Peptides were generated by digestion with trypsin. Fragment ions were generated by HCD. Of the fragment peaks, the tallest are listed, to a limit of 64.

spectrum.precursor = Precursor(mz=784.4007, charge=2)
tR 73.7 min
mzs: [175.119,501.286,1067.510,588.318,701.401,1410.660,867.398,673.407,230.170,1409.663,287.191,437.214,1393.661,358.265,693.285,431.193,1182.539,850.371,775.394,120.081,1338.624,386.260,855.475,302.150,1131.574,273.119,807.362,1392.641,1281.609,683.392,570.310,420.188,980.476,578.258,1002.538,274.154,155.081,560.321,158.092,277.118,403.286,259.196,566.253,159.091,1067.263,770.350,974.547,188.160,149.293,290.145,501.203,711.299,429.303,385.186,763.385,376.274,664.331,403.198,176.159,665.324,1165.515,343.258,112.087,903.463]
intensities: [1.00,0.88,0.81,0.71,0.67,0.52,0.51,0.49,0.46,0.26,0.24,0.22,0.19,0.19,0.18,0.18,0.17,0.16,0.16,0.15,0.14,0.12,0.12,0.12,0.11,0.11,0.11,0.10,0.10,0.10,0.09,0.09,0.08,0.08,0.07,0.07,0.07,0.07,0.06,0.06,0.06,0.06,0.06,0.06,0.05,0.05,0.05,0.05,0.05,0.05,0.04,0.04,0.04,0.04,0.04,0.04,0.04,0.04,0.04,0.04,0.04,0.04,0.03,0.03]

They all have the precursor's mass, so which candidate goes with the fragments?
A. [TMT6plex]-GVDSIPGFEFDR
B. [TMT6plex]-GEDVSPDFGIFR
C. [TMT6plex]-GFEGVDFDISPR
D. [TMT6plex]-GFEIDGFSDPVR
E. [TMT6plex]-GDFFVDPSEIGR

Answer: A
How many b and y ions match? 18 for A, 4 for B, 4 for C, 4 for D and 4 for E.

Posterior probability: 0.99
Fragment ions: 175.119 y1+, 501.286 b3+, 1067.510 y9+, 588.318 b4+, 701.401 b5+, 867.398 y7+, 673.407 a5+, 230.170 cleaved tag, 287.191 b1+, 437.214 y3+, 358.265 a2+, 693.285 internal PGFEFD, 431.193 internal PGFE, 1182.539 y10+, 850.371 y7-NH3+, 775.394 prec-H2O++, 120.081 immonium F, 386.260 b2+, 855.475 b7+, 302.150 internal PGF, 1131.574 b9+, 273.119 y2-NH3+, 1281.609 y11+, 683.392 b5-H2O+, 570.310 b4-H2O+, 420.188 y3-NH3+, 980.476 y8+, 578.258 internal PGFEF, 1002.538 b8+, 155.081 internal PG, 560.321 a4+, 158.092 y1-NH3+, 277.118 internal FE, 259.196 a1+, 566.253 y4+, 770.350 y6+, 974.547 a8+, 290.145 y2+, 1165.515 y10-NH3+, 112.087 immonium R-NH3